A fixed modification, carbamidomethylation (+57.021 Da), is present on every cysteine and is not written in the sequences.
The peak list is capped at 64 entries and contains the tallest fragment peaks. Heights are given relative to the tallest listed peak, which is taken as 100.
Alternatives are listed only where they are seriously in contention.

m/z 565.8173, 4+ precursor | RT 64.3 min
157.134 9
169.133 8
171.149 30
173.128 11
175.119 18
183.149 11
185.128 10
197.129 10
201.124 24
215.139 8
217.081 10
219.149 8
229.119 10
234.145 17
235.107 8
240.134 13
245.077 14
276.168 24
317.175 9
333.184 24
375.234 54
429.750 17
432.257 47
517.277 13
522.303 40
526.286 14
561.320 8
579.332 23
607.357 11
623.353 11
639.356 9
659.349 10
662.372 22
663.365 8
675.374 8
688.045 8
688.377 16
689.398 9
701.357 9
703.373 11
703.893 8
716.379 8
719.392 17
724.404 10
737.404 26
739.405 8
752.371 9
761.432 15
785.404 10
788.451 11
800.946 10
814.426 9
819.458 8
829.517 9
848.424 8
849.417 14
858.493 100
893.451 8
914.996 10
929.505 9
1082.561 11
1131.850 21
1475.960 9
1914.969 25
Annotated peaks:
  234.145 y2 +SK
  561.320 y5 +IDV
  662.372 y6 +T
  761.432 y7 +V
  858.493 y8 +P
  429.750 y8^2+
  639.356 y12^2+
  724.404 y14^2+ +AV
  788.451 y15^2+ +K
  688.045 y19^3+
  171.149 a2
  526.286 int PVTID
  688.377 y19^3+ isotope
Rank 1: VVDEIEKAVSGFKPVTIDVSK
Posterior probability: 90%
Could also be: none close
Modifications: none | Precursor error: +1.7 ppm | Matched intensity: 28% | Measured neutral mass: 2259.240 Da | Residues the ladder does not order: D3-E6, A8-V9, S10-K13, I17-V19, S20-K21

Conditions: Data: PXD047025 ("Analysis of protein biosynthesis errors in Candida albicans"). Species of origin: Candida albicans. Proteins were proteolysed with trypsin. Data acquired on Q Exactive.